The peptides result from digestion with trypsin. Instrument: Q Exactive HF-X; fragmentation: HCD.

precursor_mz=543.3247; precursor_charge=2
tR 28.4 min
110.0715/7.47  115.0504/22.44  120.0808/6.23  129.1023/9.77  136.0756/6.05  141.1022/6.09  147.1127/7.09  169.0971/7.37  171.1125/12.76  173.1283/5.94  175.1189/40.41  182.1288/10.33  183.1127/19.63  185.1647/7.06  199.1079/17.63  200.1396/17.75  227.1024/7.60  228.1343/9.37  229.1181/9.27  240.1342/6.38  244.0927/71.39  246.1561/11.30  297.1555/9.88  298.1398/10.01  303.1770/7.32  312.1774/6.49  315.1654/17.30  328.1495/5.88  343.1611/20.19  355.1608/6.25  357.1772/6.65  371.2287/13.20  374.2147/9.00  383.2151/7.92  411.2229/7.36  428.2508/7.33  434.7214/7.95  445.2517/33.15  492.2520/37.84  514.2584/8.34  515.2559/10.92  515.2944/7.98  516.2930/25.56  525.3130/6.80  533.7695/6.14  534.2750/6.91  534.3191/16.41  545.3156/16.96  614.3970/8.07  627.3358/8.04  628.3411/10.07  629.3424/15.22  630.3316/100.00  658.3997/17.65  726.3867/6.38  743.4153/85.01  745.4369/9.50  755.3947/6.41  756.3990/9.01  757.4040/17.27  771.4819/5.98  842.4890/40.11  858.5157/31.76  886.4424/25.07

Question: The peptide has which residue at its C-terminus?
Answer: That is arginine (R).

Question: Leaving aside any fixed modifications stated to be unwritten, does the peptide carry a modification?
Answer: Yes, record a diglycine remnant of ubiquitin on K6.

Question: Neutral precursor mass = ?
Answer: 1084.635 Da. Working: subtract the proton mass 1.00728 from the m/z, then multiply by 2.

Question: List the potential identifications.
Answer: QVSLLK[+114.0429]QR (confidence 0.99)

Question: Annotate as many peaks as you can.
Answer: {"175.1189": "y1", "200.1396": "a2", "228.1343": "b2", "297.1555": "b3-H2O", "298.1398": "b3-NH3", "303.1770": "y2", "315.1654": "b3", "411.2229": "b4-NH3", "428.2508": "b4", "534.3191": "precursor-H2O++", "545.3156": "y3", "658.3997": "y4", "771.4819": "y5", "858.5157": "y6"}
Probably mixed in: GGEVLNAAQAR (2+, m/z 543.29): b2 115.0504, b3 244.0927, y2 246.1561, b4 343.1611, y3 374.2147, y4 445.2517, y5 516.2930, y6 630.3316, y7 743.4153, y8 842.4890